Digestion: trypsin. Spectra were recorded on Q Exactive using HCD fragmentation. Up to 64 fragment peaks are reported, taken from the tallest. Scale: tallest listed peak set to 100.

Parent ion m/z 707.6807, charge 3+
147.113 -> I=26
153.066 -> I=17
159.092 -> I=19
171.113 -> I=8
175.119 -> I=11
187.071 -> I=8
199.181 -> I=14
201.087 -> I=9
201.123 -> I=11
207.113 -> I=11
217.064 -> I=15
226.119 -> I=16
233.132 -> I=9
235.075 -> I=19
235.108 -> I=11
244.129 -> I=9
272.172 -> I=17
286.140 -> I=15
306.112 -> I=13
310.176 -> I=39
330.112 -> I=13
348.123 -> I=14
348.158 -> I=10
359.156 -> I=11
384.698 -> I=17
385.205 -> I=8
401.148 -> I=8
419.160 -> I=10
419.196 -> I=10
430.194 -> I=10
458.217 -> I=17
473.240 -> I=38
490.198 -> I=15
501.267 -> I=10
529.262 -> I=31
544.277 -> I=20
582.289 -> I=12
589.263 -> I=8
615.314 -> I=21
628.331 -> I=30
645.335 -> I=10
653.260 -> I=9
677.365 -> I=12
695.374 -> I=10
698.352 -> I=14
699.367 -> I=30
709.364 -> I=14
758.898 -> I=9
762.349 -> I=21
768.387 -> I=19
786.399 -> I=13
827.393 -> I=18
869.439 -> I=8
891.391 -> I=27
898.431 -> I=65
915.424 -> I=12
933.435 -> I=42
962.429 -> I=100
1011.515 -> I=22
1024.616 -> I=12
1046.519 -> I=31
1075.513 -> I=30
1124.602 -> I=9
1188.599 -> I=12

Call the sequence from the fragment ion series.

Neutral precursor mass: 2120.020 Da, from m/z 707.6807 at charge 3+.

y ladder from the C-terminus, baseline water + proton = 19.018:
y1 147.113: +128.095 = K
y2 310.176: +163.063 = Y
y3 473.240: +163.064 = Y
y4 544.277: +71.037 = A
y5 615.314: +71.037 = A
y6 762.349: +147.035 = M(+15.99)
y7 891.391: +129.042 = E
y8 962.429: +71.038 = A
y9 1075.513: +113.084 = L/I
y10 1188.599: +113.086 = L/I
Intact peptide (MH+) less the final y ion: 932.43 = an open gap

Start at 1.007 (a proton) and follow the b series from the N-terminus:
b2 244.129: +243.122 = a gap consistent with D + K, or R + S
b3 359.156: +115.027 = D
b4 430.194: +71.038 = A
b5 529.262: +99.068 = V
b6 628.331: +99.069 = V
b7 699.367: +71.036 = A
b8 786.399: +87.032 = S
b9 933.435: +147.036 = M(+15.99)
b10 1046.519: +113.084 = L/I

Together the steps give [243.122 Da]DAVVASM(+15.99)LLAEM(+15.99)AAYYK, with each open stretch written as its mass. Leu and Ile weigh the same, so both are written L.

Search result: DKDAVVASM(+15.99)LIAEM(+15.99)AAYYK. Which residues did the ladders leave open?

Gap 243.122 -> DK (243.122)
The peptide's calculated mass is 2120.017 Da.

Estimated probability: 99%
Interpreted peaks:
mz,ion
147.113,y_1
171.113,internal AV
187.071,internal DA
201.087,internal AE
207.113,internal AY-CO
217.064,internal SM(+15.99)-H2O
226.119,b_2-H2O
235.075,internal SM(+15.99)
235.108,internal AY
244.129,b_2
286.140,internal DAV
306.112,internal ASM(+15.99)
310.176,y_2
330.112,internal AEM(+15.99)-H2O
348.123,internal AEM(+15.99)
348.158,internal SM(+15.99)L
359.156,b_3
384.698,b_8-H2O²⁺
385.205,internal DAVV
419.160,internal AEM(+15.99)A
419.196,internal ASM(+15.99)L
430.194,b_4
458.217,b_9-H2O²⁺
473.240,y_3
501.267,a_5
529.262,b_5
544.277,y_4
615.314,y_5
628.331,b_6
698.352,y_6-CH4SO
699.367,b_7
762.349,y_6
768.387,b_8-H2O
786.399,b_8
827.393,y_7-CH4SO
869.439,b_9-CH4SO
891.391,y_7
898.431,y_8-CH4SO
915.424,b_9-H2O
933.435,b_9
962.429,y_8
1011.515,y_9-CH4SO
1046.519,b_10
1075.513,y_9
1124.602,y_10-CH4SO
1188.599,y_10